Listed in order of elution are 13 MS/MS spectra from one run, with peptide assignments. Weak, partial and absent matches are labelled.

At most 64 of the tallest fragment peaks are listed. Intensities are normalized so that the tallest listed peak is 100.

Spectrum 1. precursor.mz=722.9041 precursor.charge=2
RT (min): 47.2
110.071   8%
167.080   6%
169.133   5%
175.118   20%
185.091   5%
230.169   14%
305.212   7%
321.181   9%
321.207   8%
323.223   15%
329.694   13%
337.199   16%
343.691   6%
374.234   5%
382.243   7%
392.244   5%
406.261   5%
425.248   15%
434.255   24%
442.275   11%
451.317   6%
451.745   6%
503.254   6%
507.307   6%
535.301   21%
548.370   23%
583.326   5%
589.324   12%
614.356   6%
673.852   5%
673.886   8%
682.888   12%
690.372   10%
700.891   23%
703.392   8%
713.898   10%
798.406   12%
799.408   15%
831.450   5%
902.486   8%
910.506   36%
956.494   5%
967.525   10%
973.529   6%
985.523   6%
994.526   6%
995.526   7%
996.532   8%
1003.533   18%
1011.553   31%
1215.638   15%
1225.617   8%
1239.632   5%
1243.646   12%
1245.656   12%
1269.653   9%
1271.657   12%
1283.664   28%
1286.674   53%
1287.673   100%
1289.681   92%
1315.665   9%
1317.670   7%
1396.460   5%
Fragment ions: 175.118 = y1+; 442.275 = y4+; 614.356 = y6+; 910.506 = y9+; 1011.553 = y10+; 434.255 = b1+; 535.301 = b2+; 703.392 = b4+; 831.450 = b5+; 902.486 = b6+; 1003.533 = b7+; 425.248 = y4-NH3+; 994.526 = y10-NH3+; 985.523 = b7-H2O+; 406.261 = a1+; 507.307 = a2+; 713.898 = parent-H2O++; 305.212 = whole tag; 995.526 = y10-NH3+ iso1; 996.532 = y10-NH3+ iso2
Candidate peptides: {"[+304.2071]-ETPAQATPLGR": "99%"}
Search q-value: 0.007

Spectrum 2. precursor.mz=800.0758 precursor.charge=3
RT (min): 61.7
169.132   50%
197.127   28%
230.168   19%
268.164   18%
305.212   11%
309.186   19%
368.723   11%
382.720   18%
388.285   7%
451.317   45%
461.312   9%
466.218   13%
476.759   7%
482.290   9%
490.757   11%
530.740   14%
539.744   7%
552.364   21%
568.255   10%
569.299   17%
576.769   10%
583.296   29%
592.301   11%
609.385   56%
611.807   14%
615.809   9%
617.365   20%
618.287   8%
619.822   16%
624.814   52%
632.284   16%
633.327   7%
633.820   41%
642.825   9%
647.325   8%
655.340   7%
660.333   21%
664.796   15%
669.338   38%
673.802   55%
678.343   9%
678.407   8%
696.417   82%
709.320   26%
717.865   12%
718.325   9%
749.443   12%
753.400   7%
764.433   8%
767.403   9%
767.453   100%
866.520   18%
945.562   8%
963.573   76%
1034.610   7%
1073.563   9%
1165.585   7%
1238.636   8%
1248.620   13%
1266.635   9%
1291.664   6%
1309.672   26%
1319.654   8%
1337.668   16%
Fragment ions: 451.317 = y1+; 552.364 = y2+; 609.385 = y3+; 696.417 = y4+; 767.453 = y5+; 866.520 = y6+; 963.573 = y7+; 482.290 = y7++; 1034.610 = y8+; 461.312 = b1+; 539.744 = b6++; 568.255 = b7++; 632.284 = b8++; 718.325 = b10++; 678.407 = y4-H2O+; 749.443 = y5-H2O+; 945.562 = y7-H2O+; 617.365 = b3-H3PO4+; 309.186 = b3-H3PO4++; 764.433 = b4-H3PO4+; 382.720 = b4-H3PO4++; 466.218 = b5-H2O++; 490.757 = b6-H3PO4++; 530.740 = b6-H2O++; 1165.585 = b8-H3PO4+; 583.296 = b8-H3PO4++; 1266.635 = b9-H3PO4+; 633.820 = b9-H3PO4++; 673.802 = b9-H2O++; 1337.668 = b10-H3PO4+; 669.338 = b10-H3PO4++; 709.320 = b10-H2O++; 717.865 = b11-H3PO4++; 767.403 = b12-H3PO4++; 169.132 = int(PV-CO); 197.127 = int(PV); 268.164 = int(APV); 305.212 = whole tag
Candidate peptides: {"[+304.2071]-RSS[+79.9663]FSEGQTAPVASGTK[+304.2071]": "65%", "[+304.2071]-RS[+79.9663]SFSEGQTAPVASGTK[+304.2071]": "35%"}

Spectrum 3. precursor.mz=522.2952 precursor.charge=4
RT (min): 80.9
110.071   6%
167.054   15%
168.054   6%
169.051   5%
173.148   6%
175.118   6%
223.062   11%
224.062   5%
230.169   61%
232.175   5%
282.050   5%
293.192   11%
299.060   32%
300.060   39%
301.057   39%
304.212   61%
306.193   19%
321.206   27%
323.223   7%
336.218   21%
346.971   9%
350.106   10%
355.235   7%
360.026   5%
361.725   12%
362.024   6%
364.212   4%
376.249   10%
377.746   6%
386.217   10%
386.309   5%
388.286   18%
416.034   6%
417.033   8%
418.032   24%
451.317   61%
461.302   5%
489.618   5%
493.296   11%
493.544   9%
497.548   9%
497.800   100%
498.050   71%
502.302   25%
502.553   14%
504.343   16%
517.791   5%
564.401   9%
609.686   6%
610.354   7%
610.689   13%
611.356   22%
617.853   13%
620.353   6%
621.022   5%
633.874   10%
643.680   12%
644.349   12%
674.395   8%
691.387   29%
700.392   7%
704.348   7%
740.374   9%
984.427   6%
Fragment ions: 175.118 = y1+; 304.212 = y2++; 361.725 = y3++; 617.853 = y8++; 674.395 = y9++; 740.374 = b10++; 321.206 = b3-H3PO4++; 377.746 = b4-H3PO4++; 633.874 = b9-H3PO4++; 691.387 = b10-H3PO4++; 497.800 = parent-H3PO4++++; 517.791 = parent-H2O++++; 498.050 = parent-H3PO4++++ iso1
Candidate peptides: {"[+304.2071]-RPT[+79.9663]LGVQLDDK[+304.2071]R": "45%", "something else": "55%"}

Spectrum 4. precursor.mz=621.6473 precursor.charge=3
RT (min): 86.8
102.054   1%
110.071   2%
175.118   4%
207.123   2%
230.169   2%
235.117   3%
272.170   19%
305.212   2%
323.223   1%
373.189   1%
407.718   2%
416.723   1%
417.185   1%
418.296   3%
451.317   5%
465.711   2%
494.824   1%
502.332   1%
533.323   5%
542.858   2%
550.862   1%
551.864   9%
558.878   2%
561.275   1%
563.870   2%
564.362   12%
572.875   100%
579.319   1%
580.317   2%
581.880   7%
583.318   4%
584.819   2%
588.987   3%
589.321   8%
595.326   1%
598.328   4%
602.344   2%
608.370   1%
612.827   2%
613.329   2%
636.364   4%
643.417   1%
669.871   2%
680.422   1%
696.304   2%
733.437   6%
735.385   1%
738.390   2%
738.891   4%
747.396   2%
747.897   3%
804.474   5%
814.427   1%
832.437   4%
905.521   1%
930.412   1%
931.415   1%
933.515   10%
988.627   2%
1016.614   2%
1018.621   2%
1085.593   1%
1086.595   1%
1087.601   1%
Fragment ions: 175.118 = y1+; 272.170 = y2+; 696.304 = y6+; 417.185 = y7++; 930.412 = y8+; 465.711 = y8++; 418.296 = b1+; 533.323 = b2+; 733.437 = b4+; 804.474 = b5+; 933.515 = b6+; 612.827 = b9++; 598.328 = y6-H3PO4+; 735.385 = y7-H3PO4+; 832.437 = y8-H3PO4+; 416.723 = y8-H3PO4++; 602.344 = b3-H2O+; 747.396 = b12-H3PO4++; 905.521 = a6+; 588.987 = parent-H3PO4+++; 102.054 = imm E; 110.071 = imm H; 305.212 = whole tag; 613.329 = b9++ iso1; 747.897 = b12-H3PO4++ iso1; 931.415 = y8+ iso1
Candidate peptides: {"[+304.2071]-LDSLAEPHGLSS[+79.9663]PR": "90%", "[+304.2071]-LDSLAEPHGLS[+79.9663]SPR": "5%"}

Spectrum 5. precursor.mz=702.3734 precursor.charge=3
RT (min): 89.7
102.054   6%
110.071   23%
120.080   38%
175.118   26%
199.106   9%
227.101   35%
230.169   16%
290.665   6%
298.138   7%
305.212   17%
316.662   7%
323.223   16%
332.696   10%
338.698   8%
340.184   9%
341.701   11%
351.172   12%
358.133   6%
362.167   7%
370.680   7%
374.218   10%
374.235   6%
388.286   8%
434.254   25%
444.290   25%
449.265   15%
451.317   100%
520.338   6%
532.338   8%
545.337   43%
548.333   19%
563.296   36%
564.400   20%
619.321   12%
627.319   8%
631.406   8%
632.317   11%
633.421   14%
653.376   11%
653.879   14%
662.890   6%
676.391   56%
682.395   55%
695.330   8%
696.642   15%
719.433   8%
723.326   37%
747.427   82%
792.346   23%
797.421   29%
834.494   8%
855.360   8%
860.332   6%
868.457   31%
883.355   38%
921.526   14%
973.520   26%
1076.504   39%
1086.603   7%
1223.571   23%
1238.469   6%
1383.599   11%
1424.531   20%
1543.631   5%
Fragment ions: 451.317 = y1+; 564.400 = y2+; 449.265 = b2+; 548.333 = b3+; 676.391 = b4+; 747.427 = b5+; 973.520 = b7+; 1086.603 = b8+; 633.421 = y3-H3PO4+; 374.235 = y4-H3PO4++; 834.494 = y5-H3PO4+; 921.526 = y6-H3PO4+; 520.338 = a3+; 719.433 = a5+; 298.138 = int(APE); 340.184 = int(PEI); 102.054 = imm E; 305.212 = whole tag
Candidate peptides: {"[+304.2071]-GSVQAPEISSNS[+79.9663]IK[+304.2071]": "95%"}
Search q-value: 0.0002

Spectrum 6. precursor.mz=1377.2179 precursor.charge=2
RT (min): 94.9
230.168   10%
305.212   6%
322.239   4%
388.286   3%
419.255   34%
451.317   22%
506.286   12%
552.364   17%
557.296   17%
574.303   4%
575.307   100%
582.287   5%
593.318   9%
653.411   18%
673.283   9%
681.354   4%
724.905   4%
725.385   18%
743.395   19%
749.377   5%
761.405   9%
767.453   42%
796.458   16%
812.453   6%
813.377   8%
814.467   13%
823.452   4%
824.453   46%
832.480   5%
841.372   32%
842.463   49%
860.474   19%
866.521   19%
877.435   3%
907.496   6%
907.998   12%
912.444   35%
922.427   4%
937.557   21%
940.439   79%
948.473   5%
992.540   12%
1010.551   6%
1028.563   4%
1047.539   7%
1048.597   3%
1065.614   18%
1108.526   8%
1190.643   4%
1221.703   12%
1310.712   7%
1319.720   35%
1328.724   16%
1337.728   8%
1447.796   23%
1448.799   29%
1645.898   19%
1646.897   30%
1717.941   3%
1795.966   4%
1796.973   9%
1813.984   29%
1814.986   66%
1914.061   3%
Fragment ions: 451.317 = y1+; 552.364 = y2+; 653.411 = y3+; 767.453 = y4+; 866.521 = y5+; 937.557 = y6+; 1065.614 = y7+; 1221.703 = y9+; 1447.796 = y11+; 1645.898 = y13+; 823.452 = y13++; 1813.984 = y15+; 907.496 = y15++; 992.540 = y17++; 419.255 = b1+; 506.286 = b2+; 673.283 = b3+; 841.372 = b5+; 940.439 = b6+; 1108.526 = b8+; 1048.597 = y7-NH3+; 1795.966 = y15-H2O+; 1796.973 = y15-NH3+; 575.307 = b3-H3PO4+; 743.395 = b5-H3PO4+; 842.463 = b6-H3PO4+; 922.427 = b6-H2O+; 1010.551 = b8-H3PO4+; 813.377 = a5+; 912.444 = a6+; 582.287 = int(PEGVQA); 305.212 = whole tag; 907.998 = y15++ iso1; 1448.799 = y11+ iso1; 1646.897 = y13+ iso1
Candidate peptides: {"[+304.2071]-NSS[+79.9663]PAVPAPTPEGVQAVNTTK[+304.2071]": "98%"}
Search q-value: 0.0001

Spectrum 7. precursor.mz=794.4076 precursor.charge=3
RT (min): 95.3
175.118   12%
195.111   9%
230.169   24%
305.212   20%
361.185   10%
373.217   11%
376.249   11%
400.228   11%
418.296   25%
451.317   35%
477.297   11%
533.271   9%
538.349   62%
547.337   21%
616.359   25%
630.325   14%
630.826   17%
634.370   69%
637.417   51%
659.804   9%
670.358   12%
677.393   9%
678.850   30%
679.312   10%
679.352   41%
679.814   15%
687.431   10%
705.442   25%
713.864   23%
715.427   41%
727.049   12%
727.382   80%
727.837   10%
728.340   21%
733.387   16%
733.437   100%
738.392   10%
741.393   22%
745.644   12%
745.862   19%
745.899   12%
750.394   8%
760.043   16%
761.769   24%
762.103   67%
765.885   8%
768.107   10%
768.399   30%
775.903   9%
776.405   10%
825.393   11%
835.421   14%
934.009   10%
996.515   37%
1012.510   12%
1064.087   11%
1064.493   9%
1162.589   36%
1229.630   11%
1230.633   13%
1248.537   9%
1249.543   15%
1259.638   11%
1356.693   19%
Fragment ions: 175.118 = y1+; 400.228 = y4+; 670.358 = y8+; 741.393 = y9+; 996.515 = y12+; 679.312 = y15++; 727.837 = y16++; 418.296 = b1+; 547.337 = b2+; 634.370 = b3+; 733.437 = b4+; 533.271 = y13-H3PO4++; 1162.589 = y14-H3PO4+; 1259.638 = y15-H3PO4+; 630.325 = y15-H3PO4++; 1356.693 = y16-H3PO4+; 678.850 = y16-H3PO4++; 727.382 = y17-H3PO4++; 775.903 = y18-H3PO4++; 616.359 = b3-H2O+; 715.427 = b4-H2O+; 705.442 = a4+; 195.111 = int(PP); 305.212 = whole tag; 630.826 = y15-H3PO4++ iso1; 679.352 = y16-H3PO4++ iso1; 679.814 = y15++ iso1; 776.405 = y18-H3PO4++ iso1
Candidate peptides: {"[+304.2071]-LESVPPPPPS[+79.9663]PSAAAAGAPGAR": "98%"}
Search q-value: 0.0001

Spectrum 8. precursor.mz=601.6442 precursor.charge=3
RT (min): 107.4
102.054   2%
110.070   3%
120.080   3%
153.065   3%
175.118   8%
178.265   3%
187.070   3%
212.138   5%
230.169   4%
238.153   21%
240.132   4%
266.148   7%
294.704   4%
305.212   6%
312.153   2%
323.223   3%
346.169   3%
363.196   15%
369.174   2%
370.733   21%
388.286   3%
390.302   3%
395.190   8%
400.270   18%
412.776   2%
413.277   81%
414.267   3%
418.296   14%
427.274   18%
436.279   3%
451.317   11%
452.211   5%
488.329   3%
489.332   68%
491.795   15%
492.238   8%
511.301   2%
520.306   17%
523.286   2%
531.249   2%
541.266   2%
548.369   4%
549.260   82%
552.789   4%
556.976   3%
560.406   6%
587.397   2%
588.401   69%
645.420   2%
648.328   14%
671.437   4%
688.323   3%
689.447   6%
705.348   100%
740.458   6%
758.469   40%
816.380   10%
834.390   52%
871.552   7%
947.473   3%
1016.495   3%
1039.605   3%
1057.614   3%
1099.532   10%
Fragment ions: 175.118 = y1+; 363.196 = y3+; 492.238 = y4+; 549.260 = y5+; 648.328 = y6+; 705.348 = y7+; 834.390 = y8+; 947.473 = y9+; 418.296 = b1+; 489.332 = b2+; 588.401 = b3+; 689.447 = b4+; 346.169 = y3-NH3+; 531.249 = y5-H2O+; 688.323 = y7-NH3+; 816.380 = y8-H2O+; 1016.495 = y10-H3PO4+; 671.437 = b4-H2O+; 758.469 = b5-H3PO4+; 871.552 = b6-H3PO4+; 1057.614 = b8-H3PO4+; 390.302 = a1+; 560.406 = a3+; 187.070 = int(EG); 102.054 = imm E; 305.212 = whole tag
Candidate peptides: {"[+304.2071]-LAVTS[+79.9663]LEGVGESTR": "98%"}
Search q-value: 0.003

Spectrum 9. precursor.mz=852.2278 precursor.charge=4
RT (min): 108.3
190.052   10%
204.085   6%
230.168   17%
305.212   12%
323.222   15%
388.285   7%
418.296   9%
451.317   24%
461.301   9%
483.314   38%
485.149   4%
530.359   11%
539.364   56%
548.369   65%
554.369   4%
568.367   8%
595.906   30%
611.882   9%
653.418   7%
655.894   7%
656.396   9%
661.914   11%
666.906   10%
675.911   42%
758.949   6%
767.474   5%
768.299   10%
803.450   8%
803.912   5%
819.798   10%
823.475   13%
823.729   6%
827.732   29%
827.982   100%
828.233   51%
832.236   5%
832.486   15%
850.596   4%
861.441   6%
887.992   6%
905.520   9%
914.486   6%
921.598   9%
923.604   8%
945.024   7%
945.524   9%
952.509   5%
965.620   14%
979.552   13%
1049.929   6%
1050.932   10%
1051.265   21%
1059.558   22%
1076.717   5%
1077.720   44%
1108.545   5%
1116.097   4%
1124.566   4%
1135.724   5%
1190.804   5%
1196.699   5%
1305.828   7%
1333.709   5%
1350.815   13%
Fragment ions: 451.317 = y1+; 548.369 = y2+; 1077.720 = y4+; 539.364 = y4++; 1190.804 = y5+; 595.906 = y5++; 1305.828 = y6+; 653.418 = y6++; 767.474 = y8++; 418.296 = b1+; 850.596 = b2+; 965.620 = b3+; 483.314 = b3++; 1135.724 = b5+; 568.367 = b5++; 611.882 = b6++; 1350.815 = b7+; 675.911 = b7++; 1108.545 = b14++; 530.359 = y2-H2O+; 979.552 = y12-H3PO4++; 666.906 = b7-H2O++; 758.949 = b9-H3PO4++; 823.475 = b10-H3PO4++; 887.992 = b11-H3PO4++; 952.509 = b12-H3PO4++; 1059.558 = b14-H3PO4++; 1116.097 = b15-H3PO4++; 827.732 = parent-H3PO4++++; 305.212 = whole tag; 827.982 = parent-H3PO4++++ iso1; 828.233 = parent-H3PO4++++ iso2
Candidate peptides: {"[+304.2071]-LK[+304.2071]N[+0.9840]GLSQPS[+79.9663]EEEVDIPK[+304.2071]PK[+304.2071]": "90%"}

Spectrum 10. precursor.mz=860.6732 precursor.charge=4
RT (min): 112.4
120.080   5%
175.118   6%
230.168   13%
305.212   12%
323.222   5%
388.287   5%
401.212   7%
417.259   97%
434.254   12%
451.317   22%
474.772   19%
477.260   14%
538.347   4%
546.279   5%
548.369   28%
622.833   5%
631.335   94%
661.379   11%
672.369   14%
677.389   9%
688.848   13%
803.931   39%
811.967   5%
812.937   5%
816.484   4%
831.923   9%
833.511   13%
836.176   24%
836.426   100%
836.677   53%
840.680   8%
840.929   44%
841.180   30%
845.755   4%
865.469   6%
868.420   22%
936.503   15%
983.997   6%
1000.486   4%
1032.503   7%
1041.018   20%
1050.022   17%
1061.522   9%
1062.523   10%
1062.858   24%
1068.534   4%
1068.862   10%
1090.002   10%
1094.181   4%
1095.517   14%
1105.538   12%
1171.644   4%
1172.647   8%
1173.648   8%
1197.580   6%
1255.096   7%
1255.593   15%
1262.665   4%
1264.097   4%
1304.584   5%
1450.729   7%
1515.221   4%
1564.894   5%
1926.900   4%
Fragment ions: 451.317 = y1+; 833.511 = y4+; 417.259 = y4++; 474.772 = y5++; 631.335 = y8++; 688.848 = y9++; 868.420 = y12++; 477.260 = b2+; 661.379 = b4+; 865.469 = b6+; 936.503 = b7+; 672.369 = b11++; 1090.002 = b18++; 816.484 = y4-NH3+; 803.931 = b14-H3PO4++; 1041.018 = b18-H3PO4++; 1197.580 = b21-H3PO4++; 1255.096 = b22-H3PO4++; 836.176 = parent-H3PO4++++; 120.080 = imm F; 305.212 = whole tag; 1255.593 = b22-H3PO4++ iso1
Candidate peptides: {"[+304.2071]-GDLAFGAPGPRPPS[+79.9663]PFDDPTDDPERK[+304.2071]": "90%"}
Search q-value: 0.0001

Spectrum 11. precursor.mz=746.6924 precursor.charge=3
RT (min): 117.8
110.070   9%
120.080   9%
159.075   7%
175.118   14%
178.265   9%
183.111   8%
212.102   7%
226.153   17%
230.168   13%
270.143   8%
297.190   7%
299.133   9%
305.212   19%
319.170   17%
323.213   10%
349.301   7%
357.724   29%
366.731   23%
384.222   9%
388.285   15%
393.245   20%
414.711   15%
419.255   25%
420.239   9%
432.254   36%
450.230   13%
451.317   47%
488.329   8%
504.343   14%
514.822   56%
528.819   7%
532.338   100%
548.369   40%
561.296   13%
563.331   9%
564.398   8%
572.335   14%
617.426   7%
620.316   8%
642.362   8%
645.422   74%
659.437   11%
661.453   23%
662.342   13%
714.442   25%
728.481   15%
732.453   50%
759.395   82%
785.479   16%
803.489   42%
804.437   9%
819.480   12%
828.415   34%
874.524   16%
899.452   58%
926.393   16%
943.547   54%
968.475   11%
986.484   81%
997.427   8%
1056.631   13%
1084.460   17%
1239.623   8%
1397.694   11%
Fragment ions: 175.118 = y1+; 319.170 = y3+; 432.254 = y4+; 561.296 = y5+; 662.342 = y6+; 759.395 = y7+; 926.393 = y8+; 997.427 = y9+; 1084.460 = y10+; 419.255 = b1+; 532.338 = b2+; 645.422 = b3+; 732.453 = b4+; 803.489 = b5+; 874.524 = b6+; 828.415 = y8-H3PO4+; 414.711 = y8-H3PO4++; 899.452 = y9-H3PO4+; 450.230 = y9-H3PO4++; 986.484 = y10-H3PO4+; 714.442 = b4-H2O+; 785.479 = b5-H2O+; 943.547 = b7-H3PO4+; 1056.631 = b8-H3PO4+; 504.343 = a2+; 617.426 = a3+; 159.075 = int(SA); 305.212 = whole tag
Candidate peptides: {"[+304.2071]-NIISAAS[+79.9663]LSAS[+79.9663]PTELGSR": "99%"}
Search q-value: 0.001

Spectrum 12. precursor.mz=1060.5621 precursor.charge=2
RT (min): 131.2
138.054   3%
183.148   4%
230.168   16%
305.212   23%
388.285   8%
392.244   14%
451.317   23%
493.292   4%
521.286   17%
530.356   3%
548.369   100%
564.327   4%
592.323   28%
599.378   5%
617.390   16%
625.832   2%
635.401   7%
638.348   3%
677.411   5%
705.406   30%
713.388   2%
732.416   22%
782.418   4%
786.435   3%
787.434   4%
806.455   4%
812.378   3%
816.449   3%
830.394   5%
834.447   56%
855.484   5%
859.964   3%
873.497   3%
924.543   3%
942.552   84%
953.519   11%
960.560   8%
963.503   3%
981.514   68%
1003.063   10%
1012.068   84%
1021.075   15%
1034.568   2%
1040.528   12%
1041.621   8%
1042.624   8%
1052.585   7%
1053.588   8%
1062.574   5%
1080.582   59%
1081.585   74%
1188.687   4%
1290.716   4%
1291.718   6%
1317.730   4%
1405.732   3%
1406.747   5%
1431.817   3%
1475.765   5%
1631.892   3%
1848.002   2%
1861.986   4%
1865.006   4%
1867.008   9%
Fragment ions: 451.317 = y1+; 548.369 = y2+; 830.394 = y4+; 1040.528 = y6+; 392.244 = b1+; 521.286 = b2+; 592.323 = b3+; 705.406 = b4+; 834.447 = b5+; 981.514 = b6+; 1080.582 = b7+; 1290.716 = b9+; 1405.732 = b10+; 530.356 = y2-H2O+; 617.390 = y3-H3PO4+; 732.416 = y4-H3PO4+; 812.378 = y4-H2O+; 942.552 = y6-H3PO4+; 1041.621 = y7-H3PO4+; 1188.687 = y8-H3PO4+; 1317.730 = y9-H3PO4+; 963.503 = b6-H2O+; 1062.574 = b7-H2O+; 493.292 = a2+; 564.327 = a3+; 677.411 = a4+; 806.455 = a5+; 953.519 = a6+; 1052.585 = a7+; 305.212 = whole tag; 1042.624 = y7-H3PO4+ iso1; 1053.588 = a7+ iso1; 1081.585 = b7+ iso1; 1291.718 = b9+ iso1; 1406.747 = b10+ iso1
Candidate peptides: {"[+304.2071]-SEALEFVPIDS[+79.9663]PK[+304.2071]": "90%"}
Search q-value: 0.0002

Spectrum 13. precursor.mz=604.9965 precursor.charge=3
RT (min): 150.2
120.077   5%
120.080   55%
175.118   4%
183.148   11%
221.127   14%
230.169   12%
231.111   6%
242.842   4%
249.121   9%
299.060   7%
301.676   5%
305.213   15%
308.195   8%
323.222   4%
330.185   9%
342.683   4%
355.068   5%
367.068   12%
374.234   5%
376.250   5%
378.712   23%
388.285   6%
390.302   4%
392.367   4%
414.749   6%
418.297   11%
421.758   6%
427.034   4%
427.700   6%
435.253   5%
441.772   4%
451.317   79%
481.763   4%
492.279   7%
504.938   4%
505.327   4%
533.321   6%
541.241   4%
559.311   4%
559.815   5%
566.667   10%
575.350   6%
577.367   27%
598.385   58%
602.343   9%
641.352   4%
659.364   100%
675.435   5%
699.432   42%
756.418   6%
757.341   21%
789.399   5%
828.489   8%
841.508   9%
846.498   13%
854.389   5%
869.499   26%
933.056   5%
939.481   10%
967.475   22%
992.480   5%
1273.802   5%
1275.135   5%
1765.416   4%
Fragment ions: 451.317 = y1+; 598.385 = y2+; 699.432 = y3+; 846.498 = y4+; 418.297 = b1+; 533.321 = b2+; 757.341 = b4+; 854.389 = b5+; 967.475 = b6+; 828.489 = y4-H2O+; 414.749 = y4-H2O++; 602.343 = b3-H3PO4+; 659.364 = b4-H3PO4+; 756.418 = b5-H3PO4+; 869.499 = b6-H3PO4+; 390.302 = a1+; 505.327 = a2+; 939.481 = a6+; 221.127 = int(FT-CO); 231.111 = int(FT-H2O); 249.121 = int(FT); 120.080 = imm F; 305.213 = whole tag
Candidate peptides: {"[+304.2071]-LDS[+79.9663]GPLFTFK[+304.2071]": "99%"}
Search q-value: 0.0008

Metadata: TMT-labelled peptides enriched for phosphopeptides (pS/pT/pY), fractionated, analysed by LC-MS with a 180 min gradient. Proteolysis was carried out with trypsin. The experiment used HCD for fragmentation.